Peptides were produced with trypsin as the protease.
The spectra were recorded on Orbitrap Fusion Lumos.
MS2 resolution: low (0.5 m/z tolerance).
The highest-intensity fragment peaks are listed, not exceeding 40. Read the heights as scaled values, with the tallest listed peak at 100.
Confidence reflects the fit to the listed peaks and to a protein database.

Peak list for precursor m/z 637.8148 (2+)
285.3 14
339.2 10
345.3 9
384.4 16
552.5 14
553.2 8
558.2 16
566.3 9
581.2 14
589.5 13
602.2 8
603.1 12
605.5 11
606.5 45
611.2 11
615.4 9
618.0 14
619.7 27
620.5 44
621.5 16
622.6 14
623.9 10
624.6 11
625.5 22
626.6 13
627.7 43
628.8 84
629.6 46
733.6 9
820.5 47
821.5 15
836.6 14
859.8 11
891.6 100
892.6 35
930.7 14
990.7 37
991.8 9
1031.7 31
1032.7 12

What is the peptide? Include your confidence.
GNLVASDDSATPK
Confidence: 99%

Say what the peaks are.
285.3 = b3, 345.3 = y3, 384.4 = b4, 552.5 = y11 2+, 628.8 = precursor-H2O 2+, 733.6 = y7, 820.5 = y8, 821.5 = y8 M+1, 891.6 = y9, 892.6 = y9 M+1, 930.7 = b10, 990.7 = y10, 991.8 = y10 M+1, 1031.7 = b11, 1032.7 = b11 M+1